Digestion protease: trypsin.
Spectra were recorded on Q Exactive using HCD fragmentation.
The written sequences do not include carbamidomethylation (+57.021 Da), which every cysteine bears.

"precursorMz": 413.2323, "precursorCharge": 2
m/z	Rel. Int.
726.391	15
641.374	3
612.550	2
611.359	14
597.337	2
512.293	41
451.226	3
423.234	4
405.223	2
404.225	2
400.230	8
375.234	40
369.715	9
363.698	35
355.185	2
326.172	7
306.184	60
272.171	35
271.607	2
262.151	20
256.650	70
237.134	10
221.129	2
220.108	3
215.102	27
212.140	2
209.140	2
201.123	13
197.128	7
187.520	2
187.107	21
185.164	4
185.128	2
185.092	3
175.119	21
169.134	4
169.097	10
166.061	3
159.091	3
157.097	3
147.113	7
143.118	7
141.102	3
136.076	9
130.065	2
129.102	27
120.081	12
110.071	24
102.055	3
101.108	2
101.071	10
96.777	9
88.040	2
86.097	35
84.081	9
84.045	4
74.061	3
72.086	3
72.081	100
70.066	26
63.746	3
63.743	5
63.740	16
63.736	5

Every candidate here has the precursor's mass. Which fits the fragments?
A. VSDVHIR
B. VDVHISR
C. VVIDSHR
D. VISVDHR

B
The number of matched b and y ions is 5 for A, 11 for B, 4 for C and 4 for D.

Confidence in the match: 99%
Peak annotations: y1 175.119, y2 262.151, y3 375.234, y4 512.293, y4(2+) 256.650, y5 611.359, y5(2+) 306.184, y6 726.391, y6(2+) 363.698, b2 215.102, b4 451.226, y6-17(2+) 355.185, a2 187.107, a4 423.234, p-18(2+) 404.225, int(IS) 201.123, int(VH-28) 209.140, int(VH) 237.134, imm(V) 72.081, imm(L/I) 86.097, imm(D) 88.040, imm(H) 110.071